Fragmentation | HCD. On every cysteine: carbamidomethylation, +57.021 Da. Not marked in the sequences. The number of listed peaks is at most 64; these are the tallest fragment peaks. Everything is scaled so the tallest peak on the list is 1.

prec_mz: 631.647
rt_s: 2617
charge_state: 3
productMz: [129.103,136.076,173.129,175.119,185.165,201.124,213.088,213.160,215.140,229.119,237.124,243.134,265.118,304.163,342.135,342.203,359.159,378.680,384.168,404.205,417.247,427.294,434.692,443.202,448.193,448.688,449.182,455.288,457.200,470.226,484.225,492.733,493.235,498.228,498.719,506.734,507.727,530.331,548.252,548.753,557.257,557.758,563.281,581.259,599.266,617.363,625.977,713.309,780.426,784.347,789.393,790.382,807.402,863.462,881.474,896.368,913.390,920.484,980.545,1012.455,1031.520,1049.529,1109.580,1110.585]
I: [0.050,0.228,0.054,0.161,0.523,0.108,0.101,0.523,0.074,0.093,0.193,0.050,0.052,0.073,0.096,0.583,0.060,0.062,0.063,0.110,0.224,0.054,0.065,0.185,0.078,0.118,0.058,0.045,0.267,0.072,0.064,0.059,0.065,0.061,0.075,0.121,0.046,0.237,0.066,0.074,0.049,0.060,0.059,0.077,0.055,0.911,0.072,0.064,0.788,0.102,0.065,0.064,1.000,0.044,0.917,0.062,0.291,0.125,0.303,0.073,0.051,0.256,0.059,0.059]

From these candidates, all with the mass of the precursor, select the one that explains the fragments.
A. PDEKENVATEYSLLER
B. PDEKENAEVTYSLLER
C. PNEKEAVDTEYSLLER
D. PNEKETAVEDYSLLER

Answer: B
The matched b and y ions number 13 for A, 19 for B, 9 for C and 7 for D.

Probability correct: 99%
Ions assigned:
- y_1, 175.119
- y_2, 304.163
- y_3, 417.247
- y_4, 530.331
- y_5, 617.363
- y_6, 780.426
- y_7, 881.474
- y_8, 980.545
- y_9, 1109.580
- b_2, 213.088
- b_4, 470.226
- b_5, 599.266
- b_6, 713.309
- b_7, 784.347
- b_8, 913.390
- b_8(2+), 457.200
- b_9, 1012.455
- b_9(2+), 506.734
- b_10(2+), 557.257
- y_7-18, 863.462
- b_5-18, 581.259
- b_7-17(2+), 384.168
- b_8-17, 896.368
- b_8-18(2+), 448.193
- b_8-17(2+), 448.688
- b_10-18(2+), 548.252
- precursor-17(3+), 625.977
- int VT-28, 173.129
- int VT, 201.124
- int LE-28, 215.140
- int EV, 229.119
- int TY-28, 237.124
- int LE, 243.134
- int TY, 265.118
- immonium Y, 136.076
- b_10-18(2+) 13C, 548.753
- b_10(2+) 13C, 557.758
- y_9 13C, 1110.585